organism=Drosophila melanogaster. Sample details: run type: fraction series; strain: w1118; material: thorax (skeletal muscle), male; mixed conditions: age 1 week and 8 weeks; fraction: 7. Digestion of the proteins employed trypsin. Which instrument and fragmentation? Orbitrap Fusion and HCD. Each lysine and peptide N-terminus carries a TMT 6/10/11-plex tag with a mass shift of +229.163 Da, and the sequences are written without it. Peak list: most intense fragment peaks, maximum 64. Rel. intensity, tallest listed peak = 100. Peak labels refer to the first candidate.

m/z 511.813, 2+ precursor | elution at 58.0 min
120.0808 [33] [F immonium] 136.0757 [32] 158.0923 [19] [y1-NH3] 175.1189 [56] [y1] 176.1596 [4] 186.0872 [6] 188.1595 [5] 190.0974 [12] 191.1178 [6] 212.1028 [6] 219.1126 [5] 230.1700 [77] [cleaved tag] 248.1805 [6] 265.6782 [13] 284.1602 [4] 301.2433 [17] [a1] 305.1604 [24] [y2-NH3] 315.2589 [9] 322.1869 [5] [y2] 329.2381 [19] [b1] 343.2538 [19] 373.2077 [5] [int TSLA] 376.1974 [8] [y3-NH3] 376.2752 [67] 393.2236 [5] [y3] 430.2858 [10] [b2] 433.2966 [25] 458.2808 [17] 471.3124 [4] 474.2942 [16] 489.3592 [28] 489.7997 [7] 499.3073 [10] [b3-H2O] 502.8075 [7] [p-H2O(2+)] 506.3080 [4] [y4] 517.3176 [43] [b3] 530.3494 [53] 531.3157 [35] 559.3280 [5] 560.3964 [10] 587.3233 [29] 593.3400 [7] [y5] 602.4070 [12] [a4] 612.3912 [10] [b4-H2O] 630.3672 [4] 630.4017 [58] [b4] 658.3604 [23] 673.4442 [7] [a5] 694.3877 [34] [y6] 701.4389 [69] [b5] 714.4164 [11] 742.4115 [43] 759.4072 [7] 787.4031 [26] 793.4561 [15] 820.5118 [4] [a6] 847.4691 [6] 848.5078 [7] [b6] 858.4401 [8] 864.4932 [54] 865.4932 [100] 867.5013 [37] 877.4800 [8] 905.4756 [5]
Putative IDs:
1. VTSLAFR (prob. 0.99)
Mods: only the fixed ones
Molecular formula: C44[13C]4H80N11[15N]O12
Monoisotopic mass: 1021.6123 Da
Explained intensity: 42%
Bond coverage: 6 of 6
Source protein: Probable 2-oxoadipate dehydrogenase complex component E1 homolog (Oadh, Q9VA02)
Protein positions: 408-414
Protein's organism: Drosophila melanogaster
Looks chimeric with: LDEAEANALK/3 at m/z 511.29, with y1 376.2752, b2 458.2808, y2 489.3592, y3 560.3964, b3 587.3233, b4 658.3604, b5 787.4031, b6 858.4401